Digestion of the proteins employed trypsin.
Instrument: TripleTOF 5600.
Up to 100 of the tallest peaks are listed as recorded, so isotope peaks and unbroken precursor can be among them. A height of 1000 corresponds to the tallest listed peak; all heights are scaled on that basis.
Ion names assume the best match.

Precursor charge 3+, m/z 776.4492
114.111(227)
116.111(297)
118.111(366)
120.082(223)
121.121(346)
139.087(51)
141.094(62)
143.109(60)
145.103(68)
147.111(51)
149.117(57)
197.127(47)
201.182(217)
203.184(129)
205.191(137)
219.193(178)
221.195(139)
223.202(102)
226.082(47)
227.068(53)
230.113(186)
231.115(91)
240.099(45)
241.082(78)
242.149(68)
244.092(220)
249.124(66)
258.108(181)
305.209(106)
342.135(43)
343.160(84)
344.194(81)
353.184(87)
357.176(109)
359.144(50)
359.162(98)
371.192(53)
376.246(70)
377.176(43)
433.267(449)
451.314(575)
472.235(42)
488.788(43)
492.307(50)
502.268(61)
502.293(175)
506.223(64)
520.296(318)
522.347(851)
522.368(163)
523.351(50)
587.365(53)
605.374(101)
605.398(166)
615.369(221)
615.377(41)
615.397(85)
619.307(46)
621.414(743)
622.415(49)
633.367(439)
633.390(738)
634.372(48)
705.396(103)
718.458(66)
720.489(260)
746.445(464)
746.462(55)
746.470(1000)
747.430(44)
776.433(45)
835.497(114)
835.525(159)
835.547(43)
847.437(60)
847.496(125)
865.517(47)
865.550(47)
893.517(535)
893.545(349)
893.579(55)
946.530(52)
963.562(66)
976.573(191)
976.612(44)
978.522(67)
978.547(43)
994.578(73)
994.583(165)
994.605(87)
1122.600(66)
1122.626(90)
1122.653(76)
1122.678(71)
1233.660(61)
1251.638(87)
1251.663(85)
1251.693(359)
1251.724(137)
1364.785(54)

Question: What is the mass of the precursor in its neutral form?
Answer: 2326.326 Da, found by subtracting 1.00728 from the m/z and multiplying the difference by 3.

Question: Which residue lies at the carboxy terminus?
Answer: That is lysine (K).

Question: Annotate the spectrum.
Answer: 451.31 (y1 +K[+304.2054]), 522.35 (y2 +A), 621.41 (y3 +V), 720.49 (y4 +V), 835.53 (y5 +D), 963.56 (y6 +Q), 433.27 (b1 +[+304.2054]-Q), 520.30 (b2 +S), 633.39 (b3 +I), 746.47 (b4 +I), 893.55 (b5 +F), 994.58 (b6 +T), 1122.65 (b7 +Q), 1251.69 (b8 +E), 1364.79 (b9 +L), 946.53 (y6-17), 502.29 (b2-18), 615.38 (b3-18), 976.57 (b6-18), 1233.66 (b8-18), 492.31 (a2), 605.40 (a3), 230.11 (int(TQ)), 240.10 (int(QE-18)), 242.15 (int(LQ)), 244.09 (int(QD)), 249.12 (int(FT)), 258.11 (int(QE)), 343.16 (int(QDV)), 357.18 (int(LQD)), 371.19 (int(QEL)), 472.24 (int(TQEL)), 506.22 (int(FTQE)), 305.21 (cleaved tag), 114.11 (reporter), 116.11 (reporter), 118.11 (reporter), 121.12 (reporter), 523.35 (y2 isotope), 622.42 (y3 isotope)

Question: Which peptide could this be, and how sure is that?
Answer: [+304.2054]-QSIIFTQELQDVVAK[+304.2054] (firm, 99%)

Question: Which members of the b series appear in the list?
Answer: b1, b2, b3, b4, b5, b6, b7, b8 and b9.

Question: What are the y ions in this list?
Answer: y1, y2, y3, y4, y5 and y6.

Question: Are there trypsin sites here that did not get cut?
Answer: None were missed.

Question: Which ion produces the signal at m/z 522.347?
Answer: The ion at m/z 522.347 is y2, corresponding to the last 2 residues (AK), charge 1+.